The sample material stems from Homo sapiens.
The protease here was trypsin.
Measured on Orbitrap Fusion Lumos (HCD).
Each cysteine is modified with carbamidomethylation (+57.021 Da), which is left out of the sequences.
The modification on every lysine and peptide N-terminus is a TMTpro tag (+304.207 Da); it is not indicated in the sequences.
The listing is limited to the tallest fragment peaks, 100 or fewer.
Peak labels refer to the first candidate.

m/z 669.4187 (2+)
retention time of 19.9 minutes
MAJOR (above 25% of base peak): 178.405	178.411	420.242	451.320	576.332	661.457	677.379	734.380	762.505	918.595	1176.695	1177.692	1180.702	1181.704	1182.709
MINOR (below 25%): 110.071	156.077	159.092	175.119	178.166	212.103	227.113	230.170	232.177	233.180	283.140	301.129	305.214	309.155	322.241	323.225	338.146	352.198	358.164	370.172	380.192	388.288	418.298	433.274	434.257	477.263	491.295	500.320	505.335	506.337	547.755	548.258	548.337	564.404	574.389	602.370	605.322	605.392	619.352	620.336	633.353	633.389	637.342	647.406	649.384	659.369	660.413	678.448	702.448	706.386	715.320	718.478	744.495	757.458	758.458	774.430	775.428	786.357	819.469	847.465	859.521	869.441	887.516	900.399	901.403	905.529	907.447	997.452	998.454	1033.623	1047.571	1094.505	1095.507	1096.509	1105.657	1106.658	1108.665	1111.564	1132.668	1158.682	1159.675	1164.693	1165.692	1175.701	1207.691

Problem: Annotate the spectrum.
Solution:
661.457 → y3
677.379 → b4
451.320 → y1
576.332 → b3
420.242 → b1
762.505 → y4
918.595 → y6
887.516 → b6
548.337 → a3
305.214 → intact tag
659.369 → b4-H2O
477.263 → b2
660.413 → prec-H2O^2
564.404 → y2
859.521 → a6
649.384 → a4
744.495 → y4-H2O
774.430 → b5

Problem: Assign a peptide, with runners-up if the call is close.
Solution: DGVTPIK - 0.99

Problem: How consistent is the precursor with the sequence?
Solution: The mass error is +1.3 ppm, as the calculated m/z is 669.4178.